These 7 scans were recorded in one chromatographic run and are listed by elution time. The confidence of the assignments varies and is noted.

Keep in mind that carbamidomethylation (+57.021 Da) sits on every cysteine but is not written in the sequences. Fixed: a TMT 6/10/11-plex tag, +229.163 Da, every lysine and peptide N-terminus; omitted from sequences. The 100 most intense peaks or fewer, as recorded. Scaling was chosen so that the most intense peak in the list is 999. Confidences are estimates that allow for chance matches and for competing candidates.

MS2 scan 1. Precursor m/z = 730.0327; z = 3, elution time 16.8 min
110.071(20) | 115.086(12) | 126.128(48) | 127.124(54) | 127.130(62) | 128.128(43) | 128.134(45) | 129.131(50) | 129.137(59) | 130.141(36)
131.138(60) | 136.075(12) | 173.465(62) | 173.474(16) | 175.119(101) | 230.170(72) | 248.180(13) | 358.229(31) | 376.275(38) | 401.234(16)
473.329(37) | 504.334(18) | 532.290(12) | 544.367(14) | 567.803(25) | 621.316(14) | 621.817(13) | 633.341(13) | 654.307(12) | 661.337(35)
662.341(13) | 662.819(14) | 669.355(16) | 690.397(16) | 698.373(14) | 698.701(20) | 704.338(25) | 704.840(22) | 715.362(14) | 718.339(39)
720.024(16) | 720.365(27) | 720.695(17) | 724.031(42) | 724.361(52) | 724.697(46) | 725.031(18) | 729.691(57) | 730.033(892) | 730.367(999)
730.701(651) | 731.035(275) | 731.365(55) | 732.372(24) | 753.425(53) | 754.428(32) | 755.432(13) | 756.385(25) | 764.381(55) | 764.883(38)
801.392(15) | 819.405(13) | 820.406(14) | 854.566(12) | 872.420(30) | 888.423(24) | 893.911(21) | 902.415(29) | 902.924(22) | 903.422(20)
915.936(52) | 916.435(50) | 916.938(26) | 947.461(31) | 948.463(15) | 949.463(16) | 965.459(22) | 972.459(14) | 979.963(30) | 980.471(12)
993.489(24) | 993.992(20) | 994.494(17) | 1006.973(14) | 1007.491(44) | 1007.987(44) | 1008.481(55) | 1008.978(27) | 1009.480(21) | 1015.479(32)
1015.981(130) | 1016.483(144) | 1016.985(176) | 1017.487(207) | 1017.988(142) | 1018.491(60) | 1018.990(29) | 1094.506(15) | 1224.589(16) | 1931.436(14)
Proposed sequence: no reliable match

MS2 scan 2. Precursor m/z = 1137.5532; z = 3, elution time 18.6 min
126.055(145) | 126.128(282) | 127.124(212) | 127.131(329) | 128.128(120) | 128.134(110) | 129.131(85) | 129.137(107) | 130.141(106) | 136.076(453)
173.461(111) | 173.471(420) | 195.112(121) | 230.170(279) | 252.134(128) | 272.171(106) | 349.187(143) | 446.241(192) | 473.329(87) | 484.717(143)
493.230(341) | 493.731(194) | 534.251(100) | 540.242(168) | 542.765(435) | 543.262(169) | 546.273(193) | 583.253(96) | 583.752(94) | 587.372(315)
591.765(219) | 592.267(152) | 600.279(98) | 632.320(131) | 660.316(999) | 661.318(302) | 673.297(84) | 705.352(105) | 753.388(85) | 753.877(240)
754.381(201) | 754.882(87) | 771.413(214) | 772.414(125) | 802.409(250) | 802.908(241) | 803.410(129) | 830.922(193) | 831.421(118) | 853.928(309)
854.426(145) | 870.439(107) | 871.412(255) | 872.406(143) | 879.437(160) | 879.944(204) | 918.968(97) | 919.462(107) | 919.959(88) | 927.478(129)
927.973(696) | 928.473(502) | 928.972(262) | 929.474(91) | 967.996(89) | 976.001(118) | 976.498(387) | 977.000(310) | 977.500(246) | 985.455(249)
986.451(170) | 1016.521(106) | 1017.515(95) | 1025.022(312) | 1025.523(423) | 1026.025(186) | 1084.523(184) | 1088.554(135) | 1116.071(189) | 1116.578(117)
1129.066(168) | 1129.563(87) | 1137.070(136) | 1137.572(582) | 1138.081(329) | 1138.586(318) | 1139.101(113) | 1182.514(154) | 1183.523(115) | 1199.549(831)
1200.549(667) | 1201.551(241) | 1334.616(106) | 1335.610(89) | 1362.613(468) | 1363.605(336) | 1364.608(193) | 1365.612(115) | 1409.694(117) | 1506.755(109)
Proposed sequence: DSNNPNNVDYPPPPGPPPSHANSNN[Deamidated]NKP - possible; or DSNNPNNVDYPPPPGPPPSHAN[Deamidated]SNNNKP - unlikely; or DSNNPNNVDYPPPPGPPPSHANSN[Deamidated]NNKP - unlikely
Peaks accounted for for the first candidate: tag reporter = 126.128; tag reporter = 127.124; tag reporter = 127.131; tag reporter = 128.128; tag reporter = 128.134; tag reporter = 129.131; tag reporter = 129.137; tag reporter = 130.141; imm(Y) = 136.076; internal-PP = 195.112; cleaved tag = 230.170; internal-PPG = 252.134; internal-PPPG = 349.187; internal-PPPPG = 446.241; y2 = 473.329; internal-PNNVD = 540.242; b3 = 546.273; y3 = 587.372; a4 = 632.320; b4 = 660.316; b4 M+1 = 661.318; y11++ = 705.352; y12++ = 753.877; y12++ M+1 = 754.381; y12++ M+2 = 754.882; y13++ = 802.409; y13++ M+1 = 802.908; y13++ M+2 = 803.410; y14++ = 830.922; y14++ M+1 = 831.421; y15-H2O++ = 870.439; b6 = 871.412; y15++ = 879.437; y15++ M+1 = 879.944; y16-H2O++ = 918.968; y16-H2O++ M+1 = 919.462; y16-H2O++ M+2 = 919.959; y16++ = 927.973; y16++ M+1 = 928.473; y16++ M+2 = 928.972; y16++ M+3 = 929.474; y17++ = 976.498; y17++ M+1 = 977.000; y17++ M+2 = 977.500; b7 = 985.455; b7 M+1 = 986.451; y18++ = 1025.022; y18++ M+1 = 1025.523; y18++ M+2 = 1026.025; b8 = 1084.523; y8 = 1088.554; b9-NH3 = 1182.514; b9-NH3 M+1 = 1183.523; b9 = 1199.549; b9 M+1 = 1200.549; b9 M+2 = 1201.551; a10 = 1334.616; a10 M+1 = 1335.610; b10 = 1362.613; b10 M+1 = 1363.605; b10 M+2 = 1364.608; b10 M+3 = 1365.612; y11 = 1409.694; y12 = 1506.755

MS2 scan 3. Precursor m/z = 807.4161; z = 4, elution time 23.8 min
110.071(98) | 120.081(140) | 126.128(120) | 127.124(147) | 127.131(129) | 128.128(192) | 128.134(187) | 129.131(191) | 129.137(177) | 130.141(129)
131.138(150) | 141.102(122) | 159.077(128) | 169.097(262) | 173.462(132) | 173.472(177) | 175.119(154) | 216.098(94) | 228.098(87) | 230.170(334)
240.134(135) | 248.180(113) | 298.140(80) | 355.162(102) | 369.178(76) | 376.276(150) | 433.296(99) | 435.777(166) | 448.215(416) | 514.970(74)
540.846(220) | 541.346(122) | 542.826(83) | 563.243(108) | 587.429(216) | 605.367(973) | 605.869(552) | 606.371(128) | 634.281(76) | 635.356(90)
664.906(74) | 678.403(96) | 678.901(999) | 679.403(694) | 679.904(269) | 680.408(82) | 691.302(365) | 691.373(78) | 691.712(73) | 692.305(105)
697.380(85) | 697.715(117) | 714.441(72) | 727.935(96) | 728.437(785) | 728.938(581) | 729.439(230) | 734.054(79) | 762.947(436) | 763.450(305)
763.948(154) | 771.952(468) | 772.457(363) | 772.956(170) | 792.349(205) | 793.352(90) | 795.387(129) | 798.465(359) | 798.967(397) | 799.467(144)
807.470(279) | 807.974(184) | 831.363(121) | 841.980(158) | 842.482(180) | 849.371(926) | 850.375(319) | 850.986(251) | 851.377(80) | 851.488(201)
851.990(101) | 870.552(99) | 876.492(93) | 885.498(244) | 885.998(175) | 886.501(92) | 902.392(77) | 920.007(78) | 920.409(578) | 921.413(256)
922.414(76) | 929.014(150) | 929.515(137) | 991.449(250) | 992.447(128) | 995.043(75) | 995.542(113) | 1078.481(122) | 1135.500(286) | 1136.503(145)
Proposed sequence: KPGEPIEFVSASSSNTGSAAGTGADSGER with an M+2 precursor - probable
Intensity explained: 84%
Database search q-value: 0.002
Order taken from the database: P2-E4, P5-I6, A11-S12, S13-N15, S26-E28
Peaks accounted for: imm(F) = 120.081; tag reporter = 126.128; tag reporter = 127.124; tag reporter = 127.131; tag reporter = 128.128; tag reporter = 128.134; tag reporter = 129.131; tag reporter = 129.137; tag reporter = 130.141; tag reporter = 131.138; internal-SA = 159.077; y1 = 175.119; y4-NH3++ = 216.098; cleaved tag = 230.170; b4++ = 435.777; y4 = 448.215; b6++ = 540.846; b6++ M+1 = 541.346; y5 = 563.243; b1 = 587.429; b7++ = 605.367; b7++ M+1 = 605.869; b7++ M+2 = 606.371; y6 = 634.281; b8++ = 678.901; b8++ M+1 = 679.403; b8++ M+2 = 679.904; b8++ M+3 = 680.408; y7 = 691.302; y7 M+1 = 692.305; b9++ = 728.437; b9++ M+1 = 728.938; b9++ M+2 = 729.439; b10-H2O++ = 762.947; b10-H2O++ M+1 = 763.450; b10-H2O++ M+2 = 763.948; b10++ = 771.952; b10++ M+1 = 772.457; b10++ M+2 = 772.956; y8 = 792.349; y8 M+1 = 793.352; b11-H2O++ = 798.465; b11-H2O++ M+1 = 798.967; b11-H2O++ M+2 = 799.467; y9-H2O = 831.363; b12-H2O++ = 841.980; b12-H2O++ M+1 = 842.482; y9 = 849.371; y9 M+1 = 850.375; b12++ = 850.986; y9 M+2 = 851.377; b12++ M+1 = 851.488; b12++ M+2 = 851.990; b4 = 870.552; b13-H2O++ = 885.498; b13-H2O++ M+1 = 885.998; b13-H2O++ M+2 = 886.501; y10-H2O = 902.392; y10 = 920.409; y10 M+1 = 921.413; y10 M+2 = 922.414; b14-H2O++ = 929.014; b14-H2O++ M+1 = 929.515; y11 = 991.449; y11 M+1 = 992.447; b15++ = 995.043; b15++ M+1 = 995.542; y12 = 1078.481; y13 = 1135.500; y13 M+1 = 1136.503

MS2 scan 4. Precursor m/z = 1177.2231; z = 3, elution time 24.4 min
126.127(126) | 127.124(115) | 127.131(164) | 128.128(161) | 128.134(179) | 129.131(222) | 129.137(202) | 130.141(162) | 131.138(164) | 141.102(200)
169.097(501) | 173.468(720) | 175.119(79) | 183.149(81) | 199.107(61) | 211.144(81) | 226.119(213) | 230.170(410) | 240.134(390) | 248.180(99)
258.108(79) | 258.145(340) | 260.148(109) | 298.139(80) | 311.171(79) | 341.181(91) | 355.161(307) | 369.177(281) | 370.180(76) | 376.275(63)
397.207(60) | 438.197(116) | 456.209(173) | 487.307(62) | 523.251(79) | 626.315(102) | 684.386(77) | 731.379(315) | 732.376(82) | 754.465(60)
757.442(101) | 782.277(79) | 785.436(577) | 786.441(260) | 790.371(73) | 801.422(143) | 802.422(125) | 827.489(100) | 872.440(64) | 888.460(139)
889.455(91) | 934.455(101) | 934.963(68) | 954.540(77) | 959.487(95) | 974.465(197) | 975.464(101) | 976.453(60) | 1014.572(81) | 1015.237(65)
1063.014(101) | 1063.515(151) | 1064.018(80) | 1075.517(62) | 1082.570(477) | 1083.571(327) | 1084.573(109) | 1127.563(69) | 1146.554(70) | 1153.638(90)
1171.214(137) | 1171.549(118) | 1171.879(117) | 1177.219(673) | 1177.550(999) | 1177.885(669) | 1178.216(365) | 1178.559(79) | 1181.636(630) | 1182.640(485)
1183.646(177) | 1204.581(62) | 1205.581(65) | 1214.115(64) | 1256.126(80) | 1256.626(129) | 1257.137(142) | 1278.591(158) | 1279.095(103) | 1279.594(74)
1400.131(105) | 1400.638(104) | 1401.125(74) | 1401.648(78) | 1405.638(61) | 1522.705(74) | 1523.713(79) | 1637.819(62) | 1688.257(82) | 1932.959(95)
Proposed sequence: SGIEDGADTAGSDQEPLIGSSSSSAASPSSQLNR, carrying a sodium ion in place of a proton (+21.982 Da) at an undetermined site - probable
Peaks accounted for: tag reporter = 126.127; tag reporter = 127.124; tag reporter = 127.131; tag reporter = 128.128; tag reporter = 128.134; tag reporter = 129.131; tag reporter = 129.137; tag reporter = 130.141; tag reporter = 131.138; y1 = 175.119; cleaved tag = 230.170; b3 = 487.307; b5 = 731.379; b5 M+1 = 732.376; y7 = 801.422; y7 M+1 = 802.422; y8 = 888.460; y9 = 959.487; b8 = 974.465; b8 M+1 = 975.464; y21++ = 1063.014; y21++ M+1 = 1063.515; y21++ M+2 = 1064.018; b9 = 1075.517; b10 = 1146.554; precursor-H2O+++ = 1171.214; precursor-H2O+++ M+1 = 1171.549; precursor-H2O+++ M+2 = 1171.879; precursor+++ = 1177.219; precursor+++ M+1 = 1177.550; precursor+++ M+2 = 1177.885; precursor+++ M+3 = 1178.216; y12 = 1204.581; y12 M+1 = 1205.581; y26++ = 1278.591; y26++ M+1 = 1279.095; y26++ M+2 = 1279.594; y29++ = 1400.131; y29++ M+1 = 1400.638; b13 = 1405.638; y16 = 1522.705; y16 M+1 = 1523.713

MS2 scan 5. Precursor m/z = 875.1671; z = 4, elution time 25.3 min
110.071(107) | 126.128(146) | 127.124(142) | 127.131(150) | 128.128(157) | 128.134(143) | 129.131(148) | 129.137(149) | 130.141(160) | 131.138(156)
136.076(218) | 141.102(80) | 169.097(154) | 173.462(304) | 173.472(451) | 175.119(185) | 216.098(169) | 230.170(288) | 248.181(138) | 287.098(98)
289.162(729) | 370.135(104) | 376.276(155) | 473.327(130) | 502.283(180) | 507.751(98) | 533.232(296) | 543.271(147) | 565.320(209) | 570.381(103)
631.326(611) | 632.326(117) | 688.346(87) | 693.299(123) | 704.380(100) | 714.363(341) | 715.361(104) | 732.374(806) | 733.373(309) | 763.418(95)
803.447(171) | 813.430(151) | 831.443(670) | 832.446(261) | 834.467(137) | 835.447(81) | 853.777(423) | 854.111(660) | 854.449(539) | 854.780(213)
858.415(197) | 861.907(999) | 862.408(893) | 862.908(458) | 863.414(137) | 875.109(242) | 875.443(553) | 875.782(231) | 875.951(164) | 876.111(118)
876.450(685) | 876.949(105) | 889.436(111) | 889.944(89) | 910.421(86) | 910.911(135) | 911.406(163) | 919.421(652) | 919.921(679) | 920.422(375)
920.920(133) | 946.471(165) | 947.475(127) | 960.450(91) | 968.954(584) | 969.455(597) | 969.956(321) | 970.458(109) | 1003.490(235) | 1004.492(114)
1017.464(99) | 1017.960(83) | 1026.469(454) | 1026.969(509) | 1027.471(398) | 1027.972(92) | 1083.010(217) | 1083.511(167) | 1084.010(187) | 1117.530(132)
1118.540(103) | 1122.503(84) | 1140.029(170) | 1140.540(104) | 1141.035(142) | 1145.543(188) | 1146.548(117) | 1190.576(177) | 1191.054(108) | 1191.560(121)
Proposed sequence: GNTETVNGNTNLDVN[Deamidated]GNSYRPSSILDEDNR with an M+2 precursor - likely; or GNTETVN[Deamidated]GNTNLDVNGNSYRPSSILDEDNR with an M+2 precursor - unlikely
Peaks accounted for for the first candidate: tag reporter = 126.128; tag reporter = 127.124; tag reporter = 127.131; tag reporter = 128.128; tag reporter = 128.134; tag reporter = 129.131; tag reporter = 129.137; tag reporter = 130.141; tag reporter = 131.138; imm(Y) = 136.076; y1 = 175.119; internal-NT = 216.098; cleaved tag = 230.170; internal-N[Deamidated]GN = 287.098; y2 = 289.162; b3 = 502.283; y4 = 533.232; b4 = 631.326; b4 M+1 = 632.326; a5 = 704.380; b5-H2O = 714.363; b5-H2O M+1 = 715.361; b5 = 732.374; b5 M+1 = 733.373; a6 = 803.447; b6-H2O = 813.430; b6 = 831.443; b6 M+1 = 832.446; y15++ = 861.907; y15++ M+1 = 862.408; y15++ M+2 = 862.908; y15++ M+3 = 863.414; y16-H2O++ = 910.421; y16-NH3++ = 910.911; y16-NH3++ M+1 = 911.406; y16++ = 919.421; y16++ M+1 = 919.921; y16++ M+2 = 920.422; y16++ M+3 = 920.920; y17-NH3++ = 960.450; y17++ = 968.954; y17++ M+1 = 969.455; y17++ M+2 = 969.956; y17++ M+3 = 970.458; y18-H2O++ = 1017.464; y18-H2O++ M+1 = 1017.960; y18++ = 1026.469; y18++ M+1 = 1026.969; y18++ M+2 = 1027.471; y18++ M+3 = 1027.972; y19++ = 1083.010; y19++ M+1 = 1083.511; y19++ M+2 = 1084.010; y20++ = 1140.029; y20++ M+1 = 1140.540; y20++ M+2 = 1141.035; y10 = 1145.543; y10 M+1 = 1146.548

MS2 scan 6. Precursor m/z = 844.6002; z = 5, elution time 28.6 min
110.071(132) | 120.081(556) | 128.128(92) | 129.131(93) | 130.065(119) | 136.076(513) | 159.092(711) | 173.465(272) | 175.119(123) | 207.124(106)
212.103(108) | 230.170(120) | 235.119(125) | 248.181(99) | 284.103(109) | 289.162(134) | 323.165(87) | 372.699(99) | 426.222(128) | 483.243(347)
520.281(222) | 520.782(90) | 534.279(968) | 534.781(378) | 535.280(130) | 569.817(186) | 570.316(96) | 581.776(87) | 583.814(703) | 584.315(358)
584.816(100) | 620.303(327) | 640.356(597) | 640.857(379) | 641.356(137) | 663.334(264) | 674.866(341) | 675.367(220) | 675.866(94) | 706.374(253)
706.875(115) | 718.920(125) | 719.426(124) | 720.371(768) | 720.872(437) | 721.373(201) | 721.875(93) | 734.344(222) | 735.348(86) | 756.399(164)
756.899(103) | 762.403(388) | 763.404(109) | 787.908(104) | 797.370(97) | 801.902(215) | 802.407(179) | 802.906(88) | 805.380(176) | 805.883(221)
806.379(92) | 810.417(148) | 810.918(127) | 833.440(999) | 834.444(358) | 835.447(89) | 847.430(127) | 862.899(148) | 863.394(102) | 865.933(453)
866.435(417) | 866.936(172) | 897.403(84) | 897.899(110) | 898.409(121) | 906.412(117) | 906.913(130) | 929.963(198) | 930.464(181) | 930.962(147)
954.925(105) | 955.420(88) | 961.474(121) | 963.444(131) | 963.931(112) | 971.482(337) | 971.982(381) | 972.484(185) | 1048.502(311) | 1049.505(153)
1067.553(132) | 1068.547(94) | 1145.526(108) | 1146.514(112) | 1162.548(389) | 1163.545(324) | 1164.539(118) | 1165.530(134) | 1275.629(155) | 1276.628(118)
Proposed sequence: ACTTVAPHVLCYQQTFWN[Deamidated]SN[Deamidated]GNYINSNLNHGHNR - likely; or ACTTVAPHVLCYQQTFWNSNGN[Deamidated]YINSNLNHGHNR with an M+1 precursor - unlikely; or ACTTVAPHVLCYQQTFWN[Deamidated]SNGN[Deamidated]YINSNLNHGHNR - unlikely
Peaks accounted for for the first candidate: imm(H) = 110.071; imm(F) = 120.081; tag reporter = 128.128; tag reporter = 129.131; imm(Y) = 136.076; imm(W) = 159.092; y1 = 175.119; internal-PH-CO = 207.124; cleaved tag = 230.170; internal-PH = 235.119; y2 = 289.162; y3 = 426.222; y4 = 483.243; b8++ = 534.279; b8++ M+1 = 534.781; b8++ M+2 = 535.280; y10++ = 581.776; b9++ = 583.814; b9++ M+1 = 584.315; b9++ M+2 = 584.816; y5 = 620.303; b10++ = 640.356; b10++ M+1 = 640.857; b10++ M+2 = 641.356; b4 = 663.334; b11++ = 720.371; b11++ M+1 = 720.872; b11++ M+2 = 721.373; b11++ M+3 = 721.875; y6 = 734.344; y6 M+1 = 735.348; b5 = 762.403; b5 M+1 = 763.404; b12++ = 801.902; b12++ M+1 = 802.407; b12++ M+2 = 802.906; y14++ = 805.380; y14++ M+1 = 805.883; y14++ M+2 = 806.379; b6 = 833.440; b6 M+1 = 834.444; b6 M+2 = 835.447; y7 = 847.430; y15++ = 862.899; y15++ M+1 = 863.394; b13++ = 865.933; b13++ M+1 = 866.435; b13++ M+2 = 866.936; y16-H2O++ = 897.403; y16-NH3++ = 897.899; y16++ = 906.412; y16++ M+1 = 906.913; b14++ = 929.963; b14++ M+1 = 930.464; b14++ M+2 = 930.962; y17-H2O++ = 954.925; y17-H2O++ M+1 = 955.420; y8 = 961.474; y17++ = 963.931; b15-H2O++ = 971.482; b15-H2O++ M+1 = 971.982; b15-H2O++ M+2 = 972.484; y9 = 1048.502; y9 M+1 = 1049.505; b8 = 1067.553; b8 M+1 = 1068.547; y10-NH3 = 1145.526; y10 = 1162.548; y10 M+1 = 1163.545; y10 M+2 = 1164.539; y11 = 1275.629; y11 M+1 = 1276.628

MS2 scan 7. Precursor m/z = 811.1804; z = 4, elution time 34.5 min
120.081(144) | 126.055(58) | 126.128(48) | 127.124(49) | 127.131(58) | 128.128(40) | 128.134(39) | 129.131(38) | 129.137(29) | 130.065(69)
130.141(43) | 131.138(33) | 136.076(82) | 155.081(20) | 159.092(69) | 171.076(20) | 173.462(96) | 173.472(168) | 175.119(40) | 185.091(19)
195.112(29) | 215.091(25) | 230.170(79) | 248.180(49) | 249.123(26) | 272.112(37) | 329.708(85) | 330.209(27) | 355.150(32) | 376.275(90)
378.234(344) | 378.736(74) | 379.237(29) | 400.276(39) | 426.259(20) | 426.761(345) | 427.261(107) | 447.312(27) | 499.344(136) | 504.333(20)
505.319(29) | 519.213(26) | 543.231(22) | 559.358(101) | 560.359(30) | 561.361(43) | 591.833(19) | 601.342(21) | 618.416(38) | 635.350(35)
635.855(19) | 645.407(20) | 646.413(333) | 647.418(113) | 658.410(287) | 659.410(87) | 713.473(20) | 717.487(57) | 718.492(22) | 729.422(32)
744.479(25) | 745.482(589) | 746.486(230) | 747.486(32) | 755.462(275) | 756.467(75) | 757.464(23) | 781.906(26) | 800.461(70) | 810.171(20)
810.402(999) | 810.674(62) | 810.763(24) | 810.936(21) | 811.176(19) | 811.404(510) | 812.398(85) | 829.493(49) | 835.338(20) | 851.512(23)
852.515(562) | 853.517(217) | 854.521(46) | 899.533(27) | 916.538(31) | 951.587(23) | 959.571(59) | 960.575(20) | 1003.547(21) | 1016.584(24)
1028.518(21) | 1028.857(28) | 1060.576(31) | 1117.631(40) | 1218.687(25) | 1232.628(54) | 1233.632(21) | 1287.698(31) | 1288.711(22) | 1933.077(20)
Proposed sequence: GIVFVPN[Deamidated]GTTSYEATSWTFVPPPGQK with an M+2 precursor - probable
Intensity explained: 60%
Order taken from the database: G1-I2, P6-F19
Peaks accounted for: imm(F) = 120.081; tag reporter = 126.128; tag reporter = 127.124; tag reporter = 127.131; tag reporter = 128.128; tag reporter = 128.134; tag reporter = 129.131; tag reporter = 129.137; tag reporter = 130.141; tag reporter = 131.138; imm(Y) = 136.076; internal-PG = 155.081; imm(W) = 159.092; internal-PP = 195.112; cleaved tag = 230.170; internal-TF = 249.123; y4++ = 329.708; y4++ M+1 = 330.209; y1 = 376.275; y5++ = 378.234; y5++ M+1 = 378.736; y5++ M+2 = 379.237; b2 = 400.276; y6++ = 426.761; y6++ M+1 = 427.261; b3 = 499.344; y2 = 504.333; y3 = 561.361; a4 = 618.416; b4 = 646.413; b4 M+1 = 647.418; y4 = 658.410; y4 M+1 = 659.410; a5 = 717.487; a5 M+1 = 718.492; b5 = 745.482; b5 M+1 = 746.486; b5 M+2 = 747.486; y5 = 755.462; y5 M+1 = 756.467; y5 M+2 = 757.464; y6 = 852.515; y6 M+1 = 853.517; y6 M+2 = 854.521; y7 = 951.587

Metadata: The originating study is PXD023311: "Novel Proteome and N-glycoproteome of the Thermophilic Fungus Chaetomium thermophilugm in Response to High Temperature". The sample material stems from Thermochaetoides thermophila. Recorded for this sample: strain: CGMCC 3.17990; material: mycelium; medium: CCM medium; time: 3 days growth; temperature: 30, 50 and 55 °C mixed in one TMT set; fraction: 1. Enzymatic digestion was performed using trypsin. Which instrument and fragmentation? Q Exactive Plus and HCD.